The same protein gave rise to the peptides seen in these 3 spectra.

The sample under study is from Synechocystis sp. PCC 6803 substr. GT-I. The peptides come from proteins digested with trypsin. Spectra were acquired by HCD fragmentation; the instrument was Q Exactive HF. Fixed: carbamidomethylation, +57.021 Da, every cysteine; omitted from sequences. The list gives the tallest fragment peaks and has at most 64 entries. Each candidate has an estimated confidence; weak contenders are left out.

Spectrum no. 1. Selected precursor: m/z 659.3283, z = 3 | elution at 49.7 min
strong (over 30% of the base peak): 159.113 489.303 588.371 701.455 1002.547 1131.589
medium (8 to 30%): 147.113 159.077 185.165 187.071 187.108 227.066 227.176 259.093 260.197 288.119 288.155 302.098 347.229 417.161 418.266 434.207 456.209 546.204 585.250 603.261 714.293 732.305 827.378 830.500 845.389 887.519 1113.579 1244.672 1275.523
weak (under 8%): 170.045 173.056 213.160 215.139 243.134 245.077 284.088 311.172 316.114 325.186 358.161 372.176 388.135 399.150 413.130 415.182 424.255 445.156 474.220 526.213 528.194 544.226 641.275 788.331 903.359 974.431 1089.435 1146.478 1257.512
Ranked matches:
1. SVTGEEEIEDGELVAASIK 99%
Annotated peaks: 147.113 y1, 260.197 y2, 347.229 y3, 418.266 y4, 489.303 y5, 588.371 y6, 701.455 y7, 830.500 y8, 887.519 y9, 1002.547 y10, 1131.589 y11, 1244.672 y12, 187.108 b2, 288.155 b3, 474.220 b5, 603.261 b6, 732.305 b7, 845.389 b8, 974.431 b9, 1146.478 b11, 1275.523 b12, 1113.579 y11-H2O, 456.209 b5-H2O, 585.250 b6-H2O, 714.293 b7-H2O, 827.378 b8-H2O, 1257.512 b12-H2O, 159.113 a2, 159.077 internal TG, 173.056 internal DG, 185.165 internal LV-CO, 187.071 internal GE, 213.160 internal LV, 215.139 internal EI-CO, 227.066 internal ED-H2O, 243.134 internal EI, 245.077 internal ED, 259.093 internal EE, 284.088 internal EDG-H2O, 288.119 internal TGE, 302.098 internal EDG, 316.114 internal GEE, 358.161 internal IED, 372.176 internal EEI, 388.135 internal EEE, 415.182 internal IEDG, 417.161 internal TGEE, 445.156 internal GEEE

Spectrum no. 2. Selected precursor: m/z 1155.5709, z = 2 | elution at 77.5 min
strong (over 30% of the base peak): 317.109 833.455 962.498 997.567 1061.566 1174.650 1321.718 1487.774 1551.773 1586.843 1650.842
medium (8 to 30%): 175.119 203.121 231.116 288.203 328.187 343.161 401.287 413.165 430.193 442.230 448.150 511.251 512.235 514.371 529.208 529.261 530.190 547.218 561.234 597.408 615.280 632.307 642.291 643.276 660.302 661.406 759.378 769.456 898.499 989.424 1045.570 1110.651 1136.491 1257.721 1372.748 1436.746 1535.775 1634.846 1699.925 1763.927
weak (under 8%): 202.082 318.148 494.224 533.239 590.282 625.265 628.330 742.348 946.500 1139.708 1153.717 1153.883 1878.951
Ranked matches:
1. VMSNDLVDDFIVEGDM(ox)LILR 99%
Annotated peaks: 175.119 y1, 288.203 y2, 401.287 y3, 514.371 y4, 661.406 y5, 833.455 y7, 962.498 y8, 1061.566 y9, 1174.650 y10, 1321.718 y11, 1436.746 y12, 1551.773 y13, 1650.842 y14, 1763.927 y15, 1878.951 y16, 231.116 b2, 318.148 b3, 547.218 b5, 660.302 b6, 759.378 b7, 989.424 b9, 1136.491 b10, 597.408 y5-CH4SO, 769.456 y7-CH4SO, 898.499 y8-CH4SO, 997.567 y9-CH4SO, 1110.651 y10-CH4SO, 1257.721 y11-CH4SO, 1372.748 y12-CH4SO, 1487.774 y13-CH4SO, 1586.843 y14-CH4SO, 1699.925 y15-CH4SO, 529.208 b5-H2O, 530.190 b5-NH3, 642.291 b6-H2O, 643.276 b6-NH3, 742.348 b7-NH3, 203.121 a2, 632.307 a6, 202.082 internal SN, 317.109 internal SND, 328.187 internal DLV, 343.161 internal NDL, 430.193 internal SNDL, 442.230 internal NDLV, 448.150 internal MSND

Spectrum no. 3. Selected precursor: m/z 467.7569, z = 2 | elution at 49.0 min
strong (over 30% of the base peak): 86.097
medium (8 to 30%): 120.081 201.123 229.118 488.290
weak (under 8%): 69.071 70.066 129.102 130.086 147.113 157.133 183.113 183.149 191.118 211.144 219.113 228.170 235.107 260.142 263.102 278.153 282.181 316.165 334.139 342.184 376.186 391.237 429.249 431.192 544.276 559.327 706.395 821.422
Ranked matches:
1. IDFAPLMK 99%
Annotated peaks: 147.113 y1, 278.153 y2, 391.237 y3, 488.290 y4, 559.327 y5, 706.395 y6, 821.422 y7, 229.118 b2, 376.186 b3, 544.276 b5, 129.102 y1-H2O, 130.086 y1-NH3, 260.142 y2-H2O, 201.123 a2, 183.149 internal PL-CO, 191.118 internal FA-CO, 211.144 internal PL, 219.113 internal FA, 235.107 internal DF-CO, 263.102 internal DF, 282.181 internal APL, 316.165 internal FAP, 334.139 internal DFA, 342.184 internal PLM, 429.249 internal FAPL, 431.192 internal DFAP, 70.066 immonium P, 86.097 immonium L/I, 120.081 immonium F

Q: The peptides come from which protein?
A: Transcription regulator LexA (lexA, P73722).

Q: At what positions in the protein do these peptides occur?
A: IDFAPLMK (98-105), VMSNDLVDDFIVEGDMLILR (114-133), SVTGEEEIEDGELVAASIK (134-152).

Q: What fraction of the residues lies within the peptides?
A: 47 of 203 residues (23%).